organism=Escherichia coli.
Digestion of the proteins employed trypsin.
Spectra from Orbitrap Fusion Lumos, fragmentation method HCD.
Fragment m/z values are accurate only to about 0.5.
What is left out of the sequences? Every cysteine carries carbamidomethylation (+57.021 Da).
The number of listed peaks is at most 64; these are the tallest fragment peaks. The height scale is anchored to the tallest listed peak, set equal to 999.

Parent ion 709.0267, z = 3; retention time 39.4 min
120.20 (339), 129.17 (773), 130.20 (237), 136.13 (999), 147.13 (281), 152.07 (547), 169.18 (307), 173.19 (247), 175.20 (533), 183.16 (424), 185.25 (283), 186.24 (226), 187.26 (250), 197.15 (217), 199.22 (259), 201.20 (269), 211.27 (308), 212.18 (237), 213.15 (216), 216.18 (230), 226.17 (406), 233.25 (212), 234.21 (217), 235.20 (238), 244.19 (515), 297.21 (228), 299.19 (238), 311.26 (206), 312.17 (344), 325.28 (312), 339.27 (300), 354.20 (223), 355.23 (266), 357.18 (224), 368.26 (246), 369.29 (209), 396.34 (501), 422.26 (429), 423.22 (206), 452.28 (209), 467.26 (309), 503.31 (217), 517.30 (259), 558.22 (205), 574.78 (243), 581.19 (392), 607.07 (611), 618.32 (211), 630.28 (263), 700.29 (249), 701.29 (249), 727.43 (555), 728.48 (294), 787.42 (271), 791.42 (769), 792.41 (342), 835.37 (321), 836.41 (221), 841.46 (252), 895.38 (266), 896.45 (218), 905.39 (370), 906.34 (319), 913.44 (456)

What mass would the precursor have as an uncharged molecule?
It comes to 2124.058 Da, via (m/z − 1.00728) × 3.

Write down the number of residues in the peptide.
It has 21 residues.

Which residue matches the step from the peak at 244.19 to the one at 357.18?
Measured gap 112.99 versus residue mass 113.08: a match to leucine or isoleucine (L/I).

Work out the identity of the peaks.
147.13 -> y(1); 234.21 -> y(2); 452.28 -> y(4); 581.19 -> y(5); 791.42 -> y(7); 396.34 -> y(7)++; 905.39 -> y(8); 558.22 -> y(10)++; 607.07 -> y(11)++; 244.19 -> b(3); 357.18 -> b(4); 913.44 -> b(10); 129.17 -> y(1)-H2O; 216.18 -> a(3) or y(2)-H2O; 792.41 -> y(7) M+1

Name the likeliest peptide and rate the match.
* AATLQDQAGGPPLNPIEM[Oxidation]ASK, 99%

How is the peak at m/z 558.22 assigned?
That's y(10)++ at m/z 558.22, in other words the last 10 residues (PLNPIEMASK), charge 2+.

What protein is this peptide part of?
Cytochrome c peroxidase Ccp (ccp, P37197), residues 254 to 274.